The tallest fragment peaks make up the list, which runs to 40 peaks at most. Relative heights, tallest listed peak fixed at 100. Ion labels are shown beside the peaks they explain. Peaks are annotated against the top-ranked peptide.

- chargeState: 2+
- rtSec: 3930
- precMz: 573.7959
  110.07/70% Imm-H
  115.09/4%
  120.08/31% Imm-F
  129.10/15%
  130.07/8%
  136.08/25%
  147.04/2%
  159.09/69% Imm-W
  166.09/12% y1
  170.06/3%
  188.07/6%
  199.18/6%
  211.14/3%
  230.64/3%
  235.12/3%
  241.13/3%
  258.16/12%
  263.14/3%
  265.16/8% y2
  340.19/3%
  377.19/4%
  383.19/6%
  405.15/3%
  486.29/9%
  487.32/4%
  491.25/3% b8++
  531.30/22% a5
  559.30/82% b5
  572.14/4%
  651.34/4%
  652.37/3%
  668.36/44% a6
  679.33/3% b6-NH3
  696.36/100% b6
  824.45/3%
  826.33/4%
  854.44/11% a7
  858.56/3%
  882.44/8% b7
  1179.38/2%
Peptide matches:
1. RFSPAHWVF - confident
Modifications: none
Formula: C57H75N15O11
Precursor error: +0.2 ppm
Bond coverage: 4 of 8
Protein's organism: Homo sapiens
Residues the ladder does not order: R1-A5

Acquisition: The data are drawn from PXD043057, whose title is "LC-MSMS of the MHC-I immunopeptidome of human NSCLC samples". Sampled organism(s): Homo sapiens. Experimental condition: material: lung tumor tissue; clinical group: non-small cell lung carcinoma; extract: MHC class I immunoprecipitation (W6/32), eluted peptides. Protease: none. Source instrument: orbitrap.